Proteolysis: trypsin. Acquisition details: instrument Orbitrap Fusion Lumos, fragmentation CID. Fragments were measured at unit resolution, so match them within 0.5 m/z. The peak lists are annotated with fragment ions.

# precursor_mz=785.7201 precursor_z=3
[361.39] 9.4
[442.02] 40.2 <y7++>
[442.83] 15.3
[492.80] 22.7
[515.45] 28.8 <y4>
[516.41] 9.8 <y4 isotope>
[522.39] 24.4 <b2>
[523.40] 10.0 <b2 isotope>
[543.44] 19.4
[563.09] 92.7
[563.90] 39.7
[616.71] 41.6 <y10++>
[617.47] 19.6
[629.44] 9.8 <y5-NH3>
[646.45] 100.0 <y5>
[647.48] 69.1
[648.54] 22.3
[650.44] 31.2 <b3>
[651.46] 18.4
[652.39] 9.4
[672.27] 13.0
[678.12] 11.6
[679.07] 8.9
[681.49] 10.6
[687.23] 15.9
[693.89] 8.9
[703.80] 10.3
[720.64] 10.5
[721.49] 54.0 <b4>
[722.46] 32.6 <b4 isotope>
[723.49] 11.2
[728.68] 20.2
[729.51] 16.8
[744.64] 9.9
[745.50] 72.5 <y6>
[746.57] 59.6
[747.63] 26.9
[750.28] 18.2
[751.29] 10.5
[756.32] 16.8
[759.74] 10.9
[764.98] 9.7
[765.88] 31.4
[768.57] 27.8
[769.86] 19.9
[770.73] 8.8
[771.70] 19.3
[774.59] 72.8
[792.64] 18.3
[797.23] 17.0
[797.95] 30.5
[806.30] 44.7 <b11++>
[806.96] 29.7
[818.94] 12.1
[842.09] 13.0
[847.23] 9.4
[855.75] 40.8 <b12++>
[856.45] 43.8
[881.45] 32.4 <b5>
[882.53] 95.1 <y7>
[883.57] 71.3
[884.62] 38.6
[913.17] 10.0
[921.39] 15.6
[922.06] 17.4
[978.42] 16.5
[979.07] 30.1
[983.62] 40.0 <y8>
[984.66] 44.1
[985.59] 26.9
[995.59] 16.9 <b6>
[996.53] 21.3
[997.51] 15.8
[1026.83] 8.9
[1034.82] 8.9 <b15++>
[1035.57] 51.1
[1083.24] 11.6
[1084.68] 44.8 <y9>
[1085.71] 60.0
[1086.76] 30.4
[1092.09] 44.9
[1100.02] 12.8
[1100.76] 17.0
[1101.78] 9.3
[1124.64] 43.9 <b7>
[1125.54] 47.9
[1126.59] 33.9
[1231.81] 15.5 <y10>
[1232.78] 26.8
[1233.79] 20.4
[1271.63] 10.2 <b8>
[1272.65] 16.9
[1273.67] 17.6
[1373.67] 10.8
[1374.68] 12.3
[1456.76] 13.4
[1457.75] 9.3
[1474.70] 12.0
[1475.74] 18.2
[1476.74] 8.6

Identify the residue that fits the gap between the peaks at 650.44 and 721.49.
The interval measures 71.05 and matches alanine (A), residue mass 71.04.

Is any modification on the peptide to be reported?
Yes, the following: a TMT 6/10/11-plex tag on the N-terminus and carbamidomethylation on C5.

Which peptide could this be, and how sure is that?
(tmt)-YEQAC(cam)NEFTTHVMNLLR [secure]

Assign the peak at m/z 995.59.
The peak at m/z 995.59 comes from b6, that is, the first 6 residues (YEQACN), charge 1+.

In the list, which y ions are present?
y4, y5, y6, y7, y8, y9 and y10.

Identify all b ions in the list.
b2, b3, b4, b5, b6, b7, b8, b11, b12 and b15.